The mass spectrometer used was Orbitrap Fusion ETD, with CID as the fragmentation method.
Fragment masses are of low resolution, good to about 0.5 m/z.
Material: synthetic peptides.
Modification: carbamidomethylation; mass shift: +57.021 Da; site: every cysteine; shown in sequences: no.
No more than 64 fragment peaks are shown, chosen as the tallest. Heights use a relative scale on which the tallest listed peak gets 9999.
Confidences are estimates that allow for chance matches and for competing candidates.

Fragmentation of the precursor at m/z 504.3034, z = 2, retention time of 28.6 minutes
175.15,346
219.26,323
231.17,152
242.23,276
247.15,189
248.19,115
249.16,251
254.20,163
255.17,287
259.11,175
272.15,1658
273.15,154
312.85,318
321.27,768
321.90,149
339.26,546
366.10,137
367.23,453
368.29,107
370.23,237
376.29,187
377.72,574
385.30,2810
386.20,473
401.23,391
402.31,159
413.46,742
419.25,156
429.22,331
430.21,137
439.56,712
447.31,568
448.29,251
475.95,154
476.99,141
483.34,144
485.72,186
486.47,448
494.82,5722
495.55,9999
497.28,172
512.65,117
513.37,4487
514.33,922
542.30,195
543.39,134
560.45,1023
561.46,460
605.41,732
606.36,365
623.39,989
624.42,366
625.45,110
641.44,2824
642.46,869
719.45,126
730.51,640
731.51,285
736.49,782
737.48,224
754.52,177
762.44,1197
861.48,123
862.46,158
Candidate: [-17.0265]-QAALKQLPR, very strong, 99%
Chemical formula: C45H78N14O12 | Observed mass: 1006.592 Da
Peak annotations: y1 at 175.15, y2-NH3 at 255.17, y2 at 272.15, y5++ at 321.27, a4 at 339.26, y3 at 385.30, y3 13C at 386.20, y7++ at 413.46, precursor-H2O++ at 495.55, y4 at 513.37, y4 13C at 514.33, b6-H2O at 605.41, b6 at 623.39, y5 at 641.44, y5 13C at 642.46, b7 at 736.49